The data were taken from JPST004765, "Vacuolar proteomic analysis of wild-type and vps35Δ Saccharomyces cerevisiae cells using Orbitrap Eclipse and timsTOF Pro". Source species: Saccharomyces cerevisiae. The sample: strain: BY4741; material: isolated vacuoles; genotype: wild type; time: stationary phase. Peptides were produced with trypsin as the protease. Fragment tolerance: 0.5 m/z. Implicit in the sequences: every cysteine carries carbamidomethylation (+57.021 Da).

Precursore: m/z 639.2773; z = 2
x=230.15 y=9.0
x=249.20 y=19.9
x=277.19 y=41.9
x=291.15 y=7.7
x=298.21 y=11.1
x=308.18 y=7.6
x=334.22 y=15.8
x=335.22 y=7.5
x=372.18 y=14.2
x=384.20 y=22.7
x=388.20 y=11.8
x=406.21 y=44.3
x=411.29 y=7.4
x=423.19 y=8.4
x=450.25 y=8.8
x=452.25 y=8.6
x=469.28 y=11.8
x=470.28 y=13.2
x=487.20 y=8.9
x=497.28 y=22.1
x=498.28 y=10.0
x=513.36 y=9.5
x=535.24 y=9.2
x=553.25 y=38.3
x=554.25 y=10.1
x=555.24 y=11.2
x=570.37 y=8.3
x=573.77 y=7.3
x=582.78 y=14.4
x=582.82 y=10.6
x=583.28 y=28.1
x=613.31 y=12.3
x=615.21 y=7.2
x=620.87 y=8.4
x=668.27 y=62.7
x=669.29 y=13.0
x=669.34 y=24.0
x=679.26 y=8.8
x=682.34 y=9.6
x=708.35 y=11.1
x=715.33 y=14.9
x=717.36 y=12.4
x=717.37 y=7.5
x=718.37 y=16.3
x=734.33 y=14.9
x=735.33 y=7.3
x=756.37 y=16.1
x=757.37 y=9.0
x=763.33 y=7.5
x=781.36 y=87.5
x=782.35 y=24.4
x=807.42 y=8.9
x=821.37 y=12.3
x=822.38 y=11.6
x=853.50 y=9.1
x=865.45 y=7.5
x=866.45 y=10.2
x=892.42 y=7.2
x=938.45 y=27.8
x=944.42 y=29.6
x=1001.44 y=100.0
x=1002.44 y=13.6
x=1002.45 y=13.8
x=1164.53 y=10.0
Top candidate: IYGYIDM[Oxidation]HSY - almost certain
PTMs: oxidation on M7 | Elemental formula: C59H80N12O18S | Calculated mass: 1276.5434 Da | Explained intensity: 55% | Cleavages seen: 7 of 9 | From protein: Inactive metallocarboxypeptidase ECM14 (ECM14, P38836) | Organism: Saccharomyces cerevisiae | Observed mass: 1276.540 Da | Peptide ends: one end was not made by the enzyme | Stretches of unproven order: H8-Y10
Fragment annotation:
y3 406.21
y4 553.25
y5 668.27
y6 781.36
y7 944.42
y8 1001.44
y9 1164.53
y9++ 582.78
b2 277.19
b3 334.22
b4 497.28
y3-H2O 388.20
y4-H2O 535.24
y6-H2O 763.33
y9-H2O++ 573.77
a2 249.20
a4 469.28
b4 iso1 498.28
y4 iso1 554.25
y5 iso1 669.29
y6 iso1 782.35
y8 iso1 1002.44